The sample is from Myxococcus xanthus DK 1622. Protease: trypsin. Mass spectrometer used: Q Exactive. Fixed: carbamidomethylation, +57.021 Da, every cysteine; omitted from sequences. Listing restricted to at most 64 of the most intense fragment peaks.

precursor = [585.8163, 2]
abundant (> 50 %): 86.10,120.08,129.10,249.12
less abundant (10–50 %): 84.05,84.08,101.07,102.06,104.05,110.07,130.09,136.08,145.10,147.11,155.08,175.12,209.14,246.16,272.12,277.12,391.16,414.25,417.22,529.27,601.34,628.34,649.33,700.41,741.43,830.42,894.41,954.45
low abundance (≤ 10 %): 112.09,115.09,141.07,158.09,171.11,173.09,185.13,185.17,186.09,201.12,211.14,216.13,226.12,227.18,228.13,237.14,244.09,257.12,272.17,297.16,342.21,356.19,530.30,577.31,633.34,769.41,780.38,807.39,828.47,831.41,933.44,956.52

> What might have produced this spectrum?
VDGAQVALGNAR (prob. 0.99)

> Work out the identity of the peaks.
{"175.12": "y1", "246.16": "y2", "417.22": "y4", "530.30": "y5", "601.34": "y6", "700.41": "y7", "828.47": "y8", "956.52": "y10", "272.12": "b3", "158.09": "y1-NH3", "244.09": "internal DGA", "257.12": "internal GAQ", "356.19": "internal GAQV", "84.05": "immonium Q-NH3", "86.10": "immonium L/I", "101.07": "immonium Q", "112.09": "immonium R-NH3"}

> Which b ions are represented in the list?
b3.

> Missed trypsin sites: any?
The peptide contains none.